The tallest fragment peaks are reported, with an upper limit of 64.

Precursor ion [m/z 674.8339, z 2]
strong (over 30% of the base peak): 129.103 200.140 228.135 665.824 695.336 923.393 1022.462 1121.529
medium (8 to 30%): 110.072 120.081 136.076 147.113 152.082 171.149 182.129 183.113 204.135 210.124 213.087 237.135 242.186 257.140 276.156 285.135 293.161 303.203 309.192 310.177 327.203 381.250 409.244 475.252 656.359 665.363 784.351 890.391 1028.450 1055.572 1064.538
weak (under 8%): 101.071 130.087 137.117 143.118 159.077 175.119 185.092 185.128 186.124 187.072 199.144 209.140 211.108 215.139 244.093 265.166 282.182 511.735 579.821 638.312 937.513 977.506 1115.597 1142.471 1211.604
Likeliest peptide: QVVVC(+125.05)GYGDVGK
Confidence: 0.99
Mods: N-ethylmaleimide on C5
Chemical formula: C59H93N15O19S
Calculated monoisotopic mass: 1347.6493 Da
Precursor error: +2.9 ppm
Protein: Adenosylhomocysteinase-like 1 (AhcyL1, Q9VZX9)
Location: 304-315
Measured neutral mass: 1347.653 Da
What each peak is: 129.103 (y1-H2O), 665.824 (precursor-H2O 2+), 923.393 (y8), 200.140 (a2), 1121.529 (y10), 1022.462 (y9), 228.135 (b2), 695.336 (y7), 210.124 (b2-H2O), 310.177 (b3-NH3), 303.203 (y3), 204.135 (y2), 309.192 (b3-H2O), 327.203 (b3), 147.113 (y1), 475.252 (y5), 409.244 (b4-NH3), 1028.450 (b9-H2O), 136.076 (imm(Y)), 171.149 (int VV-CO), 638.312 (y6), 101.071 (a1), 211.108 (b2-NH3), 199.144 (int VV), 130.087 (y1-NH3), 186.124 (y2-H2O), 511.735 (y9 2+)

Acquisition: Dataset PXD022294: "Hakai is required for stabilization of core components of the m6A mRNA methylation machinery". Taxon: Drosophila melanogaster. The enzyme used for digestion was trypsin. How were the spectra acquired? On Q Exactive Plus, using HCD.